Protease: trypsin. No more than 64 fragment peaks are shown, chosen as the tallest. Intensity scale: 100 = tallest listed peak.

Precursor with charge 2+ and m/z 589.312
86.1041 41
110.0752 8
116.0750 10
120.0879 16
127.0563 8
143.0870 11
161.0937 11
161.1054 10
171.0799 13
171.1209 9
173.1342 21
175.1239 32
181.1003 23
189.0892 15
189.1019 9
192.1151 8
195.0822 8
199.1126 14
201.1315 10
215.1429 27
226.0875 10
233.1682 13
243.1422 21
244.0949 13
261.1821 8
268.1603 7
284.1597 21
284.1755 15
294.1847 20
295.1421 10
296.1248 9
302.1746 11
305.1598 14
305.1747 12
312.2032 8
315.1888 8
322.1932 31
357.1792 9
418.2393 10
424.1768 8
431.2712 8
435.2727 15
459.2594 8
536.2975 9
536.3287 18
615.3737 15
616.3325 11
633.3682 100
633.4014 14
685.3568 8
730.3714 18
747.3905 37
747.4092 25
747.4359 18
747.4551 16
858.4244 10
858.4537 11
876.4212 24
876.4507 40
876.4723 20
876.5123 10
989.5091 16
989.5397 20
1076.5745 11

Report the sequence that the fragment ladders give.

The precursor ion (m/z 589.312, charge 2+) has a neutral mass of 1176.609 Da.

y ladder as read from the C-terminus, with water plus a proton (19.018) as the base:
y1 175.1239: +156.1061 = R
y2 322.1932: +147.0693 = F
y3 435.2727: +113.0795 = L/I
y4 536.3287: +101.0560 = T
y5 633.3682: +97.0395 = P
y6 747.4092: +114.0410 = N
y7 876.4507: +129.0415 = E
y8 989.5397: +113.0890 = L/I
y9 1076.5745: +87.0348 = S
Last y ion to MH+: 101.04 = T

b series | from N-terminus | start H+ (1.007):
b2 189.0892: +188.0819 = tentatively G + M, or S + T, order unknown
b3 302.1746: +113.0854 = L/I

Answer: the peptide is TSLENPTLFR, with calculated mass 1176.614 Da. Caveat: nothing in these steps tells L from I.

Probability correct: 99%
Matched peaks: [(175.1239, "y1"), (322.1932, "y2"), (435.2727, "y3"), (536.3287, "y4"), (633.3682, "y5"), (747.4092, "y6"), (876.4507, "y7"), (989.5397, "y8"), (1076.5745, "y9"), (189.0892, "b2"), (302.1746, "b3"), (305.1598, "y2-NH3"), (418.2393, "y3-NH3"), (615.3737, "y5-H2O"), (616.3325, "y5-NH3"), (730.3714, "y6-NH3"), (858.4537, "y7-H2O"), (171.0799, "b2-H2O"), (284.1597, "b3-H2O"), (161.0937, "a2"), (181.1003, "internal-PT-H2O"), (199.1126, "internal-PT"), (215.1429, "internal-TL"), (226.0875, "internal-EN-H2O"), (244.0949, "internal-EN"), (357.1792, "internal-LEN"), (459.2594, "internal-PTLF")]